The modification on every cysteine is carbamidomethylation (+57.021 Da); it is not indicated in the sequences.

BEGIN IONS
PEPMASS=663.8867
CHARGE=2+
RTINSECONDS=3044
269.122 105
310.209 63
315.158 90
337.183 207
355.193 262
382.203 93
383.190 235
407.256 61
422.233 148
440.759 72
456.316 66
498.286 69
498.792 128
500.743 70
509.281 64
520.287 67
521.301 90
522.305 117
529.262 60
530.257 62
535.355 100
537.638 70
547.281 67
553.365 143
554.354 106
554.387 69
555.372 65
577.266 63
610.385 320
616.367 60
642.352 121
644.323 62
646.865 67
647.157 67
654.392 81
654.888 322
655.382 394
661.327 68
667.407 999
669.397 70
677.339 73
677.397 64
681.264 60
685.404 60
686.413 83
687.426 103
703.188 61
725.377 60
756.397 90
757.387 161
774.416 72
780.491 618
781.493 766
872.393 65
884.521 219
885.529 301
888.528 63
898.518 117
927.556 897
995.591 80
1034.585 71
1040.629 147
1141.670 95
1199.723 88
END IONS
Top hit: QGTIFLGGPPLVK
ID confidence: secure, 99%
Chemical formula: C63H103N15O16 | Theoretical neutral mass: 1325.7707 Da | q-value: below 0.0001 | Residues whose order the peaks leave open: Q1-T3, P10-K13
Labelled peaks:
m/z 269.122: b3-H2O
m/z 310.209: internal PLV
m/z 382.203: b4-H2O
m/z 383.190: b4-NH3
m/z 456.316: y4
m/z 530.257: b5-NH3
m/z 547.281: b5
m/z 553.365: y5
m/z 610.385: y6
m/z 642.352: b6-H2O
m/z 654.888: precursor-H2O^2+
m/z 655.382: precursor-NH3^2+
m/z 667.407: y7
m/z 756.397: b8-H2O
m/z 757.387: b8-NH3
m/z 774.416: b8
m/z 780.491: y8
m/z 927.556: y9
m/z 1040.629: y10

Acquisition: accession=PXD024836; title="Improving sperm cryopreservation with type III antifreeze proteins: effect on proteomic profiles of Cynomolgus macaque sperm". Experimental condition: organism: Macaca fascicularis; material: sperm. Peptides were produced with trypsin as the protease. Source instrument: timsTOF Pro.